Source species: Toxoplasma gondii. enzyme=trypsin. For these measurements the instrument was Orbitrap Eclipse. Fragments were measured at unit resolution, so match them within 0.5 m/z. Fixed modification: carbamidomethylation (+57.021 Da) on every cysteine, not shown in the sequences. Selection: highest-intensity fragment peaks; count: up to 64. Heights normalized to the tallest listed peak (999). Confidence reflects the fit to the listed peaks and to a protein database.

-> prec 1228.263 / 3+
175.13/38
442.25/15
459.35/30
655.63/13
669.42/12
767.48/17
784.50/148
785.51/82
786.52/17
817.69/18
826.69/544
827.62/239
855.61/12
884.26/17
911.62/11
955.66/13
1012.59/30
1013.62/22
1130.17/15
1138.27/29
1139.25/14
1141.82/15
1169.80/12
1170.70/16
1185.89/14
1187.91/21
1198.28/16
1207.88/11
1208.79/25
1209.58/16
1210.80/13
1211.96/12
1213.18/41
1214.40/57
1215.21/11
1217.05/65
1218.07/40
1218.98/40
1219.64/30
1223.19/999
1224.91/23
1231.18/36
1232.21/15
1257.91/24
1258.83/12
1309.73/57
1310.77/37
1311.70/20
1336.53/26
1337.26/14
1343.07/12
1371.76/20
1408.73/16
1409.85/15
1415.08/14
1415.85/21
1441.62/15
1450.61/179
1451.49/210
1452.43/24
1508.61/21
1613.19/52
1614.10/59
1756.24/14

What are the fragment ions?
175.13 y1 +R, 1012.59 y9, 1309.73 y12 +PAE, 826.69 y15^2+ +SRV, 1214.40 y24^2+, 1257.91 y25^2+ +S, 1450.61 y30^2+, 1613.19 y33^2+ +PLD, 459.35 b4, 669.42 b6 +PL, 784.50 b7 +D, 1138.27 b24^2+, 1187.91 b25^2+ +V, 1336.53 b28^2+ +PAE, 1508.61 b32^2+, 785.51 b7 isotope, 1013.62 y9 isotope, 1310.77 y12 isotope

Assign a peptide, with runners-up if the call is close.
QSSRPLDASGGISGSSSSLAADSRVPAETGVSSCVFR
Assignment confidence: 99%
Could also be: -

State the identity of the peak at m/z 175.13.
m/z 175.13 corresponds to y1, i.e. the last residue (R), charge 1+.